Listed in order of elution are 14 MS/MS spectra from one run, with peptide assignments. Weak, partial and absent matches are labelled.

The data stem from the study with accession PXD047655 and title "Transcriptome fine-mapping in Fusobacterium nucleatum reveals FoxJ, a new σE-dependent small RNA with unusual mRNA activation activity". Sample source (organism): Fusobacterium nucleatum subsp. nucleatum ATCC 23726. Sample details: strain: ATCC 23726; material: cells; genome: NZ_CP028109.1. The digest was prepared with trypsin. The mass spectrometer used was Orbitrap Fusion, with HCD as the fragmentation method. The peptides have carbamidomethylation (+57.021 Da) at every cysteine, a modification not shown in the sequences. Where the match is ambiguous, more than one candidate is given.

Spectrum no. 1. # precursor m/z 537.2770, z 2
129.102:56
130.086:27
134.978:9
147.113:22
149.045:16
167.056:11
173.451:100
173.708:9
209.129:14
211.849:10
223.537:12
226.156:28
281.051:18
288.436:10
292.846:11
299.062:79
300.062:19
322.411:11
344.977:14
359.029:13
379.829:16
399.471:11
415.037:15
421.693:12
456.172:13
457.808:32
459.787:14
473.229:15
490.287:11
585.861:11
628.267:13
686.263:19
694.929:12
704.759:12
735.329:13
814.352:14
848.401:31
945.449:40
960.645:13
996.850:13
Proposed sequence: KPNDEETIK 90%
Formula: C45H76N12O18
Monoisotopic mass: 1072.5401 Da
Precursor mass error: -0.6 ppm
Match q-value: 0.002
Protein: Beta-ketoacyl-[acyl-carrier-protein] synthase III (fabH, A0A323U098)
Assignments: y1-H2O = 129.102 | y1-NH3 = 130.086 | y1 = 147.113 | b2-NH3 = 209.129 | b2 = 226.156 | PNDE internal = 456.172 | y8^2 = 473.229 | y4 = 490.287 | PNDEET internal = 686.263 | b7 = 814.352 | y7 = 848.401 | y8 = 945.449

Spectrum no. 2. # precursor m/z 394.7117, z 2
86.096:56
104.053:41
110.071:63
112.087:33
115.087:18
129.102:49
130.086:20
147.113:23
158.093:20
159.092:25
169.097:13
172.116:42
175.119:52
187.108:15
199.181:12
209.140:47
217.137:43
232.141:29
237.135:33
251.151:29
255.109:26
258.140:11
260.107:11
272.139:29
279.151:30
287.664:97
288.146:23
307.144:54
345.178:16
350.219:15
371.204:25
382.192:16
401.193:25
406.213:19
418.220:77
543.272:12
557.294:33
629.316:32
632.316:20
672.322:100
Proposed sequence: not identified

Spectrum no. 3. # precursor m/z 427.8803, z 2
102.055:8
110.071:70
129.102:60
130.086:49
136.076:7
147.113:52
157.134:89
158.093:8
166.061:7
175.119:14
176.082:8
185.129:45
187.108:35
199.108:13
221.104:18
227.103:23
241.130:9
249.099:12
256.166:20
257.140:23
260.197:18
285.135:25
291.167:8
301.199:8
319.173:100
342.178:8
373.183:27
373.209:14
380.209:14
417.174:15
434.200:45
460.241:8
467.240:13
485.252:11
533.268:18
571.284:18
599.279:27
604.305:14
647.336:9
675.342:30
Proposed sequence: none found

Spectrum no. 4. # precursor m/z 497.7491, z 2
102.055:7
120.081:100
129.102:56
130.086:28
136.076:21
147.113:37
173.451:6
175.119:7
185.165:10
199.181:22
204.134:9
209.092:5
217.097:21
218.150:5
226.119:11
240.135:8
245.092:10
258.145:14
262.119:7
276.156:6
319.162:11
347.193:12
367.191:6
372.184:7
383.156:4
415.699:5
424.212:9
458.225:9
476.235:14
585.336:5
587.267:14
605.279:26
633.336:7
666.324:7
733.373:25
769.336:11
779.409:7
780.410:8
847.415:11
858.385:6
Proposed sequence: no peptide assigned

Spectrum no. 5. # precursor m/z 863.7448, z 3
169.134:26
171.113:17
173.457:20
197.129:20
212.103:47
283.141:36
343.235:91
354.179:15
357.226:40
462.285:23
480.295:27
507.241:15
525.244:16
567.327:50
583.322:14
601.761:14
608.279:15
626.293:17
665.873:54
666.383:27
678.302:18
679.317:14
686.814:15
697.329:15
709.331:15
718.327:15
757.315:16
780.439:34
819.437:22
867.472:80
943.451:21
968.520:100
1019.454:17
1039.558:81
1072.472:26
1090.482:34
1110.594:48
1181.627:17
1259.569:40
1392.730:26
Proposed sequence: not identified

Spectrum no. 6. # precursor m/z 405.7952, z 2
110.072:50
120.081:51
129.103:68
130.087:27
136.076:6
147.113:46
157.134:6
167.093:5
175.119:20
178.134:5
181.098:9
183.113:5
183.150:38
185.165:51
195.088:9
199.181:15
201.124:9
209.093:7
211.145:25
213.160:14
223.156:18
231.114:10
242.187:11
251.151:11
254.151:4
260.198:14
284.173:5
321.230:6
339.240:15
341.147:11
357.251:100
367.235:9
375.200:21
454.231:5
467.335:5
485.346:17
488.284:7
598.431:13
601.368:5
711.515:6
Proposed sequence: VLLKPIK 98%
Formula: C40H75N9O8
Monoisotopic mass: 809.5739 Da
Precursor mass error: +2.4 ppm
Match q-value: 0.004
Protein: Co-chaperonin GroES (groES, Q8R5X6)
Assignments: y1-H2O = 129.103 | y1-NH3 = 130.087 | y1 = 147.113 | a2 = 185.165 | b2 = 213.160 | y2-H2O = 242.187 | y2 = 260.198 | y3-H2O = 339.240 | y3 = 357.251 | y4-H2O = 467.335 | y4 = 485.346 | y5 = 598.431 | y6 = 711.515

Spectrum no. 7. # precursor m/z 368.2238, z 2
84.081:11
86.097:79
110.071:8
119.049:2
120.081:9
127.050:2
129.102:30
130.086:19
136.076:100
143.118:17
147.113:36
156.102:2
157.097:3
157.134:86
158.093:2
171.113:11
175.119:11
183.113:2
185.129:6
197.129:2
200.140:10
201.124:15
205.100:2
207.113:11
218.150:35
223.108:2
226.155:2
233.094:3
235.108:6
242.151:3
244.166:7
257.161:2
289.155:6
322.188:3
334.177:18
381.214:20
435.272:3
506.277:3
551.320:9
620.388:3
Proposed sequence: AIGIYAK 50%; ALGIYAK 15%
Assignments, assuming the first: imm(K-NH3) = 84.081 | imm(L/I) = 86.097 | y1-H2O = 129.102 | y1-NH3 = 130.086 | imm(Y) = 136.076 | IG-CO internal = 143.118 | y1 = 147.113 | a2 = 157.134 | IG internal = 171.113 | b2 = 185.129 | y2-H2O = 200.140 | y2-NH3 = 201.124 | YA-CO internal = 207.113 | y2 = 218.150 | YA internal = 235.108 | b3 = 242.151 | GIY internal = 334.177 | y3 = 381.214 | y5 = 551.320

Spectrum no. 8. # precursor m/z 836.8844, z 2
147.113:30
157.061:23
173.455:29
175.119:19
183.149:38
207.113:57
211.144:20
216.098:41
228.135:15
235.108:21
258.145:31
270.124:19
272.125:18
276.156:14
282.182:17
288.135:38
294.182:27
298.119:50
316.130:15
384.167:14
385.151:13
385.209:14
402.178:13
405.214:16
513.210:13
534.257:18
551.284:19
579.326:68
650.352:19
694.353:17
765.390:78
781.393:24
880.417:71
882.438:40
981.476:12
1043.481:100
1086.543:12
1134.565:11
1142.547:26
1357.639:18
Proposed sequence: unidentified

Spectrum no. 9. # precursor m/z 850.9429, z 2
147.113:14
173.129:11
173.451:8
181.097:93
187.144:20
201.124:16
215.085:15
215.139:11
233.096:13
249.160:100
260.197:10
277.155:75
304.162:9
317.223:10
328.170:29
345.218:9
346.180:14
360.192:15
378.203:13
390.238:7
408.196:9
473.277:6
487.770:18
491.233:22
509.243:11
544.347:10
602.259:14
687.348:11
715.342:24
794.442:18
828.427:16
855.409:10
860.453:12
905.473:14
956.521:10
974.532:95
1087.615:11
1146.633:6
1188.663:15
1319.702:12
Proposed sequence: no reliable match

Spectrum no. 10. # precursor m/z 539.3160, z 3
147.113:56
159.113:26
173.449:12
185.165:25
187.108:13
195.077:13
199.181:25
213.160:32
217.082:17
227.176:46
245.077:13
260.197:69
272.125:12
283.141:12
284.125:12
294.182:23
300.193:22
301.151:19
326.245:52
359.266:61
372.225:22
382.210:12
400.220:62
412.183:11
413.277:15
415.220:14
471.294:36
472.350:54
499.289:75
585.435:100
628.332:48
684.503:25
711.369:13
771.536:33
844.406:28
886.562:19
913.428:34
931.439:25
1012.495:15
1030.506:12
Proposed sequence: unidentified
Part of the spectrum fits: KGDVVETDSVLIVLK, 3+, precursor 538.98. Ions: y1 = 147.113 | y2 = 260.197 | b3 = 301.151 | y3 = 359.266 | b4 = 400.220 | y4 = 472.350 | b5 = 499.289 | y5 = 585.435 | b6 = 628.332 | y6 = 684.503 | y7 = 771.536 | b8 = 844.406 | y8 = 886.562 | b9 = 931.439 | b10 = 1030.506

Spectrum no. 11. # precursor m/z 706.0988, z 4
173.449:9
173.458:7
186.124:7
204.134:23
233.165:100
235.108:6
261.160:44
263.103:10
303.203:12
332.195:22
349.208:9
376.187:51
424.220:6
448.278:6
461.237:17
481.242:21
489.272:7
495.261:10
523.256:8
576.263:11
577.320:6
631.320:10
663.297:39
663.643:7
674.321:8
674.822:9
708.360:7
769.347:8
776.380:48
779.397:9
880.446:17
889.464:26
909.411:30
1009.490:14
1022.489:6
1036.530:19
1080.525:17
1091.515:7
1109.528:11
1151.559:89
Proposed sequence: not identified

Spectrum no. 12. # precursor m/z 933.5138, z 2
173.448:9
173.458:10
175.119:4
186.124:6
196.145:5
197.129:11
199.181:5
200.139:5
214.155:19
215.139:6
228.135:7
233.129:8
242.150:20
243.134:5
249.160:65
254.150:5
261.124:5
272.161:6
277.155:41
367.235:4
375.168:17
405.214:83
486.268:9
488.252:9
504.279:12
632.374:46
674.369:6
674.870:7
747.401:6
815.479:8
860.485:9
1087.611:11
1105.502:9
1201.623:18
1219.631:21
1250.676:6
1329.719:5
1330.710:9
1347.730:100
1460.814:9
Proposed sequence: no reliable match
Part of the spectrum fits: YIQIPYNILDTRLDK, 2+, precursor 933.01. Ions: b2 = 277.155 | b3 = 405.214 | y5 = 632.374 | y6 = 747.401 | y7 = 860.485 | y9 = 1087.611 | y10 = 1250.676 | y11 = 1347.730 | y12 = 1460.814

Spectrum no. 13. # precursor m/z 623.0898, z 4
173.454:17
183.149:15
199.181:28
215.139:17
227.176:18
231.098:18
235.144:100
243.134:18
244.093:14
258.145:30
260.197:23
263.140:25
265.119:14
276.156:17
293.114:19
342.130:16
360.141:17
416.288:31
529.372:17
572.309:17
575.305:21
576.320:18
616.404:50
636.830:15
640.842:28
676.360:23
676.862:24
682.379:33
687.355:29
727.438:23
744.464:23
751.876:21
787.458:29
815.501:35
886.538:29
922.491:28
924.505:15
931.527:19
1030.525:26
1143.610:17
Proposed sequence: none found

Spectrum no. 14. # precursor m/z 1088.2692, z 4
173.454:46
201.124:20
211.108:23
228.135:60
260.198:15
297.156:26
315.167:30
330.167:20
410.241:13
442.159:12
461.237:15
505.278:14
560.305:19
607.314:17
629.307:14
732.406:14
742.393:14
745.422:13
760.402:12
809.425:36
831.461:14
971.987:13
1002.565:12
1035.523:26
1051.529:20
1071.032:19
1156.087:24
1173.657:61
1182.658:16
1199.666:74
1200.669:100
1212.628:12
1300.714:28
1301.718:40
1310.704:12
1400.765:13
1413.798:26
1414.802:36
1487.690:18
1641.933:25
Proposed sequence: unassigned
Part of the spectrum fits: AAGYGLGGILTPTGLGTIVQEGK, 2+, precursor 1087.10. Ions: y4 = 461.237 | y5 = 560.305 | b9 = 760.402 | y8 = 831.461 | y12 = 1199.666 | y13 = 1300.714 | y14 = 1413.798